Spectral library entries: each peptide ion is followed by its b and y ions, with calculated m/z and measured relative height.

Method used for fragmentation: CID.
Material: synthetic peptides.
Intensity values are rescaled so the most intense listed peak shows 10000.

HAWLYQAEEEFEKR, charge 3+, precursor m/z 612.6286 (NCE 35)
175.119: 148 (y1); 198.095: 9 (b3^2); 209.103: 1227 (b2); 216.632: 26 (y3^2)
290.166: 178 (y4^2); 303.214: 2045 (y2); 336.169: 368 (b5^2); 354.687: 287 (y5^2)
395.183: 507 (b3); 400.198: 396 (b6^2); 419.209: 483 (y6^2); 432.257: 572 (y3)
435.716: 494 (b7^2); 483.730: 277 (y7^2); 500.238: 262 (b8^2); 508.267: 1932 (b4)
519.249: 721 (y8^2); 564.759: 115 (b9^2); 579.325: 1245 (y4); 583.278: 368 (y9^2)
629.280: 223 (b10^2); 664.810: 1720 (y10^2); 671.330: 1609 (b5); 702.815: 120 (b11^2)
708.367: 1345 (y5); 721.352: 1814 (y11^2); 767.336: 420 (b12^2); 799.389: 1483 (b6)
814.391: 10000 (y12^2); 831.383: 75 (b13^2); 837.410: 1927 (y6); 849.910: 4863 (y13^2)
870.426: 964 (b7); 966.453: 1110 (y7); 999.468: 754 (b8); 1037.490: 1281 (y8)
1128.511: 350 (b9); 1165.548: 238 (y9); 1257.553: 345 (b10); 1328.612: 100 (y10)
1404.622: 32 (b11); 1441.696: 18 (y11); 1533.664: 38 (b12)

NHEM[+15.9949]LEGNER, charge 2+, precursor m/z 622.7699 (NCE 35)
175.119: 334 (y1); 252.109: 1343 (b2); 381.152: 322 (b3); 385.661: 444 (b6^2)
414.171: 712 (b7^2); 471.193: 171 (b8^2); 475.226: 2073 (y4); 497.219: 256 (y8^2)
528.187: 271 (b4); 535.714: 358 (b9^2); 565.748: 2532 (y9^2); 604.269: 10000 (y5)
641.271: 400 (b5); 717.353: 889 (y6); 770.314: 365 (b6); 827.335: 131 (b7)
864.388: 701 (y7); 993.431: 1511 (y8)

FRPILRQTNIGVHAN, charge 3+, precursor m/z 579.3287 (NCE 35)
201.118: 14 (b3^2); 204.098: 265 (y2); 220.616: 2 (y4^2); 249.127: 6 (y5^2)
257.660: 1 (b4^2); 304.177: 581 (b2); 314.202: 13 (b5^2); 341.157: 626 (y3)
392.253: 372 (b6^2); 401.230: 16 (b3); 440.225: 63 (y4); 456.282: 104 (b7^2)
477.244: 31 (y9^2); 497.247: 1153 (y5); 514.314: 91 (b4); 555.294: 108 (y10^2)
563.828: 671 (b9^2); 610.331: 111 (y6); 611.836: 108 (y11^2); 620.370: 531 (b10^2)
627.398: 90 (b5); 648.880: 1412 (b11^2); 668.378: 57 (y12^2); 698.415: 10000 (b12^2)
716.905: 2018 (y13^2); 724.374: 64 (y7); 766.944: 3360 (b13^2); 783.499: 27 (b6)
794.955: 10 (y14^2); 802.463: 466 (b14^2); 825.421: 62 (y8); 911.557: 6 (b7)
953.480: 43 (y9); 1012.605: 6 (b8); 1109.581: 20 (y10); 1126.648: 5 (b9)
1296.754: 2 (b11); 1395.822: 8 (b12)

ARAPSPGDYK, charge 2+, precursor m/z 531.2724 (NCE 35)
228.146: 213 (b2); 242.137: 5 (b5^2); 290.664: 6 (b6^2); 299.183: 125 (b3)
310.176: 4492 (y2); 319.174: 7 (b7^2); 376.688: 95 (b8^2); 382.185: 15 (y7^2)
396.235: 23 (b4); 417.703: 11 (y8^2); 425.203: 100 (y3); 458.220: 92 (b9^2)
482.225: 79 (y4); 483.267: 1101 (b5); 495.754: 56 (y9^2); 579.277: 705 (y5)
580.320: 188 (b6); 637.342: 211 (b7); 666.309: 67 (y6); 752.369: 10000 (b8)
763.362: 284 (y7); 834.399: 446 (y8); 915.432: 1191 (b9); 990.500: 1 (y9)

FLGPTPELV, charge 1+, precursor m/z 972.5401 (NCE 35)
318.181: 46 (b3); 415.234: 36 (b4); 457.266: 6812 (y4); 516.282: 1638 (b5)
558.313: 240 (y5); 613.334: 253 (b6); 655.366: 2155 (y6); 712.388: 10000 (y7)
742.377: 2617 (b7); 825.472: 451 (y8); 855.461: 6235 (b8)

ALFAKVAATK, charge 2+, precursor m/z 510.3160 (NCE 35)
147.113: 142 (y1); 185.128: 748 (b2); 245.155: 39 (y5^2); 248.160: 465 (y2)
266.168: 28 (b5^2); 309.203: 253 (y6^2); 319.198: 552 (y3); 332.197: 1166 (b3)
344.721: 103 (y7^2); 351.221: 57 (b7^2); 386.739: 55 (b8^2); 390.235: 804 (y4)
403.234: 699 (b4); 418.255: 10000 (y8^2); 437.263: 106 (b9^2); 474.797: 1567 (y9^2)
489.303: 1886 (y5); 531.329: 209 (b5); 617.398: 1763 (y6); 630.397: 522 (b6)
688.435: 2483 (y7); 701.434: 629 (b7); 772.472: 604 (b8); 835.504: 2886 (y8)
873.519: 781 (b9); 948.588: 15 (y9)

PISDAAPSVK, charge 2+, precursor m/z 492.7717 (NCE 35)
147.113: 52 (y1); 211.144: 1663 (b2); 246.181: 37 (y2); 251.155: 1 (y5^2)
298.176: 436 (b3); 333.213: 61 (y3); 344.187: 3 (y7^2); 387.703: 19 (y8^2)
413.203: 746 (b4); 430.266: 816 (y4); 444.245: 88 (y9^2); 484.240: 2825 (b5)
501.303: 487 (y5); 555.277: 375 (b6); 572.340: 1107 (y6); 652.330: 46 (b7)
687.367: 923 (y7); 739.362: 51 (b8); 774.399: 10000 (y8); 838.430: 117 (b9)
887.483: 630 (y9)

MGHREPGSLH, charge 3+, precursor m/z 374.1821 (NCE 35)
156.077: 1114 (y1); 163.568: 6 (b3^2); 189.069: 286 (b2); 207.111: 21 (y4^2)
241.618: 292 (b4^2); 255.637: 981 (y5^2); 269.161: 120 (y2); 306.140: 2054 (b5^2)
320.158: 109 (y6^2); 326.128: 236 (b3); 354.666: 190 (b6^2); 356.193: 797 (y3)
383.177: 75 (b7^2); 398.209: 995 (y7^2); 413.214: 223 (y4); 426.693: 550 (b8^2)
466.738: 1740 (y8^2); 482.229: 218 (b4); 483.235: 1263 (b9^2); 495.249: 10000 (y9^2)
510.267: 1416 (y5); 611.272: 272 (b5); 639.310: 34 (y6); 765.346: 4 (b7)
795.411: 55 (y7); 852.378: 39 (b8)

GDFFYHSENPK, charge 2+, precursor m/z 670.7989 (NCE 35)
244.166: 760 (y2); 320.124: 832 (b3); 356.175: 389 (y6^2); 358.208: 646 (y3)
437.706: 1155 (y7^2); 467.193: 577 (b4); 487.251: 437 (y4); 492.198: 13 (b8^2)
511.241: 1682 (y8^2); 549.220: 12 (b9^2); 574.283: 3403 (y5); 584.775: 10000 (y9^2)
597.746: 144 (b10^2); 630.256: 897 (b5); 642.288: 225 (y10^2); 711.342: 4658 (y6)
767.315: 1940 (b6); 854.347: 457 (b7); 874.405: 4348 (y7); 983.389: 875 (b8)
1021.474: 1109 (y8); 1097.432: 2205 (b9); 1168.542: 164 (y9); 1194.485: 94 (b10)

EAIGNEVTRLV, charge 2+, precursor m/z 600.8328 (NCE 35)
201.087: 635 (b2); 231.170: 1609 (y2); 314.171: 508 (b3); 371.193: 159 (b4)
387.271: 2786 (y3); 444.251: 715 (y8^2); 485.235: 482 (b5); 485.751: 9258 (b9^2)
488.319: 4839 (y4); 500.793: 6064 (y9^2); 536.311: 218 (y10^2); 542.293: 10000 (b10^2)
587.388: 3730 (y5); 614.278: 460 (b6); 713.346: 964 (b7); 716.430: 1787 (y6)
814.394: 717 (b8); 830.473: 1191 (y7); 887.495: 4426 (y8); 970.495: 2729 (b9)
1000.579: 679 (y9); 1083.579: 300 (b10)

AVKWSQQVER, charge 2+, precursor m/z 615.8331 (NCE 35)
175.119: 123 (y1); 299.208: 461 (b3); 304.162: 397 (y2); 330.177: 15 (y5^2)
403.230: 437 (y3); 464.256: 11 (b8^2); 466.733: 97 (y7^2); 485.287: 2441 (b4)
530.780: 8193 (y8^2); 531.289: 3682 (y4); 572.319: 502 (b5); 580.315: 1008 (y9^2)
659.347: 1018 (y5); 700.378: 237 (b6); 746.379: 6577 (y6); 828.436: 220 (b7)
927.505: 289 (b8); 932.458: 10000 (y7); 1056.547: 530 (b9); 1060.553: 995 (y8)
1159.622: 7 (y9)

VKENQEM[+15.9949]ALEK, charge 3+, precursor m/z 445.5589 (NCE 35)
138.581: 5 (y2^2); 147.113: 1089 (y1); 179.110: 9 (b3^2); 195.123: 201 (y3^2)
228.171: 2360 (b2); 236.132: 221 (b4^2); 276.155: 1993 (y2); 300.161: 1637 (b5^2)
304.160: 1133 (y5^2); 357.213: 1121 (b3); 364.682: 3474 (b6^2); 368.681: 1351 (y6^2)
389.239: 2681 (y3); 432.710: 2622 (y7^2); 438.200: 2144 (b7^2); 460.277: 5396 (y4)
471.256: 1047 (b4); 473.719: 751 (b8^2); 489.732: 1053 (y8^2); 530.261: 870 (b9^2)
554.253: 2737 (y9^2); 594.782: 2144 (b10^2); 599.315: 1292 (b5); 607.312: 8071 (y5)
618.300: 10000 (y10^2); 728.357: 519 (b6); 736.355: 3003 (y6); 864.413: 105 (y7)
875.393: 100 (b7); 946.430: 226 (b8); 1059.514: 15 (b9); 1107.499: 42 (y9)

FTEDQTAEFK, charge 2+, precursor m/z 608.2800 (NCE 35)
249.123: 4504 (b2); 294.181: 2068 (y2); 298.158: 17 (y5^2); 362.187: 65 (y6^2)
378.166: 1400 (b3); 419.701: 53 (y7^2); 423.224: 1379 (y3); 484.222: 517 (y8^2)
493.193: 1254 (b4); 494.261: 1875 (y4); 534.746: 1594 (y9^2); 595.309: 1051 (y5)
621.251: 407 (b5); 722.299: 493 (b6); 723.367: 2037 (y6); 793.336: 674 (b7)
838.394: 7207 (y7); 922.379: 1600 (b8); 967.437: 10000 (y8); 1068.484: 1376 (y9)
1069.447: 1644 (b9)

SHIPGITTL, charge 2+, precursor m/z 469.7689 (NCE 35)
132.102: 5 (y1); 225.098: 540 (b2); 233.150: 4150 (y2); 303.174: 60 (b6^2)
334.197: 5518 (y3); 338.182: 3271 (b3); 353.698: 303 (b7^2); 404.222: 10000 (b8^2)
426.253: 488 (y8^2); 435.235: 207 (b4); 447.281: 950 (y4); 492.257: 170 (b5)
504.303: 139 (y5); 601.356: 2847 (y6); 605.341: 8560 (b6); 706.388: 5483 (b7)
714.440: 161 (y7); 807.436: 3601 (b8); 851.499: 19 (y8)